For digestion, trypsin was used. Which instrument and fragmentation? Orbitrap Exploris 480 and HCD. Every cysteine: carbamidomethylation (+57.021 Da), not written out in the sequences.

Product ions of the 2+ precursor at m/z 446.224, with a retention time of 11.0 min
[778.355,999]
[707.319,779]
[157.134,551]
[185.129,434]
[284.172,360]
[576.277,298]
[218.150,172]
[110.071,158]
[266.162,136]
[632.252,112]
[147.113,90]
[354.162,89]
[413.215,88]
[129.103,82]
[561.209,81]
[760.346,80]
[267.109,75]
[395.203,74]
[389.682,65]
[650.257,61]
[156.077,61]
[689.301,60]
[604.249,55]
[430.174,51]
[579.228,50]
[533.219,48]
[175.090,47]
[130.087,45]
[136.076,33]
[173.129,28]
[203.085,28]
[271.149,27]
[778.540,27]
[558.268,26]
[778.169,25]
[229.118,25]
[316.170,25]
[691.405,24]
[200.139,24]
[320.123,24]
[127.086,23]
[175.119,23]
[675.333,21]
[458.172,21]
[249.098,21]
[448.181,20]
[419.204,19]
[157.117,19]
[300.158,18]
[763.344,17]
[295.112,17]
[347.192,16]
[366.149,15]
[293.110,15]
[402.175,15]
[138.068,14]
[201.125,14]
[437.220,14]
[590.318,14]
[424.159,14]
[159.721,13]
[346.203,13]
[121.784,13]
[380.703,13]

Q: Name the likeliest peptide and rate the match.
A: IAMYEHK - 0.99

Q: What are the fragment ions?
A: 110.071 (immonium H); 129.103 (y1-18); 130.087 (y1-17); 136.076 (immonium Y); 147.113 (y1); 157.134 (a2); 175.090 (internal AM-28); 185.129 (b2); 203.085 (internal AM); 249.098 (internal EH-18); 266.162 (y2-18); 267.109 (internal EH); 284.172 (y2); 295.112 (internal MY); 316.170 (b3); 354.162 (y5(2+)); 366.149 (internal AMY); 389.682 (y6(2+)); 395.203 (y3-18); 413.215 (y3); 430.174 (internal YEH); 437.220 (prec-18(2+)); 558.268 (y4-18); 561.209 (internal MYEH); 576.277 (y4); 689.301 (y5-18); 707.319 (y5); 760.346 (y6-18); 778.355 (y6)

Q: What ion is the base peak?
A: The identity of the m/z 778.355 peak is y6: the last 6 residues (AMYEHK), charge 1+.

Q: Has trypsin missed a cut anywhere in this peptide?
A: None present.

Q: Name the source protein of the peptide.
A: Glucose-6-phosphate isomerase (Gpi, P06745), residues 491 to 497.

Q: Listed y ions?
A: y1, y2, y3, y4, y5 and y6.